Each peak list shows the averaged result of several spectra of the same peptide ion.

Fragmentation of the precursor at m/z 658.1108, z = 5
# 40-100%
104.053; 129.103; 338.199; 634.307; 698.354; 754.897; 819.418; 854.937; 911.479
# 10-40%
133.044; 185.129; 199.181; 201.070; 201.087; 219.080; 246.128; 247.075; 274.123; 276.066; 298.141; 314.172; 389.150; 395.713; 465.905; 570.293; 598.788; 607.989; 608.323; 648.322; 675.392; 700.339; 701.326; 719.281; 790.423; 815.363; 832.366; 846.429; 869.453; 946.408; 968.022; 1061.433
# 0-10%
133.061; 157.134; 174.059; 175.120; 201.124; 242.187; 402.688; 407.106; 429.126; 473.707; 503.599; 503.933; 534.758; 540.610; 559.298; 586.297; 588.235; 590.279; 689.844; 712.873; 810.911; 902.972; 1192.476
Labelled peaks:
y1+ +R: 175.120
y6+: 675.392
y6++: 338.199
y7+ +D: 790.423
y7++: 395.713
y9++ +YD: 534.758
y10++ +Q: 598.788
y11++ +A: 634.307
y12++ +K: 698.354
y12+++: 465.905
y13++ +I: 754.897
y13+++: 503.599
y14++ +E: 819.418
y15++ +A: 854.937
y15+++: 570.293
y16++ +I: 911.479
y16+++: 607.989
y17++ +I: 968.022
b2+ +MD: 247.075
b6+: 719.281
b7+ +L: 832.366
b8+ +N: 946.408
b8++: 473.707
b10+ +MD: 1192.476
y5-NH3+: 559.298
y10-NH3++: 590.279
y12-NH3++: 689.844
y14-NH3++: 810.911
y15-NH3++: 846.429
y16-NH3++: 902.972
a2+: 219.080
int IA-CO: 157.134
int IA: 185.129
int AE: 201.087
int IK: 242.187
int C[+57.0215]I-CO: 246.128
int C[+57.0215]I: 274.123
int DC[+57.0215]: 276.066
int IAE: 314.172
int DC[+57.0215]I: 389.150
int MDC[+57.0215]: 407.106
immonium M: 104.053
immonium C(cam): 133.044
y13+++ M+1: 503.933
y16+++ M+1: 608.323
Suggested sequence: MDNSRDLNMDC[+57.0215]IIAEIKAQYDDVASRSR - firm, 99%
PTMs: carbamidomethylation on C11
Order not fixed by the main ion series: M1-D2, N3-D6, M9-D10, Y20-D21, V23-S27

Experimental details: Biological source: Homo sapiens. Method used for fragmentation: HCD.